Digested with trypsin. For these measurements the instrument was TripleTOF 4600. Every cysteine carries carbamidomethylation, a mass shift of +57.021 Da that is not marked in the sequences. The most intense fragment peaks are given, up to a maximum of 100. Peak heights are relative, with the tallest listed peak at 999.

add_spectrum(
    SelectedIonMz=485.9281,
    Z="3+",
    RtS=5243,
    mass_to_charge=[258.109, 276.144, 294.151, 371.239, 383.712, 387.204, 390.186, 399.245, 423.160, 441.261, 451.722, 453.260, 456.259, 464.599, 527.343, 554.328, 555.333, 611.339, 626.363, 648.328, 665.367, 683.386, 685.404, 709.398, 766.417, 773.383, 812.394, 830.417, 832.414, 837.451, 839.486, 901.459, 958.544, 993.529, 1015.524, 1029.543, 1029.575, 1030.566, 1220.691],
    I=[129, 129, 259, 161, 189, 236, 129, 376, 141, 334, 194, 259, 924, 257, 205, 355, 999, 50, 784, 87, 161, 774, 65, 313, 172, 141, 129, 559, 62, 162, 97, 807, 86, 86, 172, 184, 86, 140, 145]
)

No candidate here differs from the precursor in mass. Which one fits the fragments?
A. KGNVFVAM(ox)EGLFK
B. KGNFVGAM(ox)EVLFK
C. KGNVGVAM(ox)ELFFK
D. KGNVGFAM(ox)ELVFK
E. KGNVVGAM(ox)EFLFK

Answer: C, KGNVGVAM(ox)ELFFK. Count the b and y ions that match: 0 for A, 0 for B, 11 for C, 1 for D and 9 for E.

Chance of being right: 99%
Fragment ions: 387.204 b(8)++, 451.722 b(9)++, 456.259 b(5)+, 464.599 p-CH4SO+++, 554.328 y(4)+, 555.333 b(6)+, 626.363 b(7)+, 665.367 y(5)-H2O+, 683.386 y(5)+, 709.398 b(8)-CH4SO+, 766.417 y(6)-CH4SO+, 773.383 b(8)+, 812.394 y(6)-H2O+, 830.417 y(6)+, 837.451 y(7)-CH4SO+, 901.459 y(7)+, 1015.524 b(10)+